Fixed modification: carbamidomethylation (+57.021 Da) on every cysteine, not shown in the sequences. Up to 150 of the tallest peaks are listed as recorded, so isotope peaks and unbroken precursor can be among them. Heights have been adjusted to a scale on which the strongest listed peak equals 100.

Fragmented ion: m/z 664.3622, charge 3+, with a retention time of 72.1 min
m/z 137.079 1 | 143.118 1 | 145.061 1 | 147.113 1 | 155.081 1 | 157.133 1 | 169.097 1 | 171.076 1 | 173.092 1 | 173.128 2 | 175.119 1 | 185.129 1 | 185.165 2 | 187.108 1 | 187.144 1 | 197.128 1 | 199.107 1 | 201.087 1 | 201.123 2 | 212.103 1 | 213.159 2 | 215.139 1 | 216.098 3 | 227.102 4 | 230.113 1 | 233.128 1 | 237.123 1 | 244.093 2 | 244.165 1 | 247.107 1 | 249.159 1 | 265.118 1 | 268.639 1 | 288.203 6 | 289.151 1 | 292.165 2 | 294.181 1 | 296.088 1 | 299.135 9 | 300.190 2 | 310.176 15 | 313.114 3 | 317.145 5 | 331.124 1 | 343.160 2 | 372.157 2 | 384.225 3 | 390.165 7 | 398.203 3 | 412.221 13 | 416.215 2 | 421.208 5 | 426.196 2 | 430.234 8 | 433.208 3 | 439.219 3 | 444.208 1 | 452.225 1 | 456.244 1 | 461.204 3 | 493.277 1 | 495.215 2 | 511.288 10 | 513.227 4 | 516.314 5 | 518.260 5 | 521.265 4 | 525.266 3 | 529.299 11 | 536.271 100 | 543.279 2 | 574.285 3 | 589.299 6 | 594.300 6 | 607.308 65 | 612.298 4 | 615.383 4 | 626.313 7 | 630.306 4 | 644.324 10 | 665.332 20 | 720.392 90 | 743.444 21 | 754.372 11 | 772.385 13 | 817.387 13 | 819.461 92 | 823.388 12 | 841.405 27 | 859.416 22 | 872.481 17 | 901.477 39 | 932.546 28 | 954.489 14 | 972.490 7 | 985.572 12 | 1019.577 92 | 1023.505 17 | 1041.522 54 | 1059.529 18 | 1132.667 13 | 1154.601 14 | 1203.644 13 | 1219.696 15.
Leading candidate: SGATIVDQSISIVLAPEYK
Confidence: 99%
Runners-up: none close
Molecular formula: C89H147N21O30
Monoisotopic mass: 1990.0623 Da
Precursor mass error: +1.3 ppm
Bonds covered: 17 of 18
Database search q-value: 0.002
Observed mass: 1990.065 Da
Residues whose order the peaks leave open: S1-G2
Assigned peaks:
- y4, 536.27
- y9, 1019.58
- y7, 819.46
- y6, 720.39
- y5, 607.31
- b11-H2O, 1041.52
- y8, 932.55
- b9-H2O, 841.41
- b9, 859.42
- b11, 1059.53
- y11, 1219.70
- y2, 310.18
- b10-H2O, 954.49
- b12-H2O, 1154.60
- b5-H2O, 412.22
- y10, 1132.67
- b8, 772.39
- b8-H2O, 754.37
- b6, 529.30
- b6-H2O, 511.29
- b7, 644.32
- b4-H2O, 299.14
- b5, 430.23
- int(PEY), 390.17
- b10, 972.49
- b7-H2O, 626.31
- y5-H2O, 589.30
- b4, 317.15
- y3-H2O, 421.21
- y4-H2O, 518.26
- int(PE), 227.10
- int(APEY), 461.20
- y3, 439.22
- int(DQS-H2O), 313.11
- b3, 216.10
- int(SI-CO), 173.13
- int(SI), 201.12
- int(SIV), 300.19
- int(QSIS), 416.22
- int(DQ), 244.09
- int(IV-CO), 185.17
- int(IV), 213.16
- int(VDQ), 343.16
- y2-H2O, 292.17
- int(PEY-H2O), 372.16
- int(IVDQ), 456.24
- int(DQS), 331.12
- b2, 145.06
- int(DQSI), 444.21
- int(TI), 215.14
- int(GAT-H2O), 212.10
- int(TI-CO), 187.14
- int(PE-CO), 199.11
- y1, 147.11
- int(AT), 173.09
- y4++, 268.64
- a4, 289.15
- int(AP), 169.10
- int(GAT), 230.11
- int(LA), 185.13
- int(TI-H2O), 197.13
- int(LA-CO), 157.13
- int(AT-H2O), 155.08

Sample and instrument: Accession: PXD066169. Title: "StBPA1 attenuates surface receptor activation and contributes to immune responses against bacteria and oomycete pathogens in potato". The material is from Solanum tuberosum. The sample: material: recombinant protein (GST-StBPA) in vitro kinase reaction; treatment: MBP-StBAK1 kinase domain. Proteins were digested with trypsin. What were the spectra measured on? Q Exactive.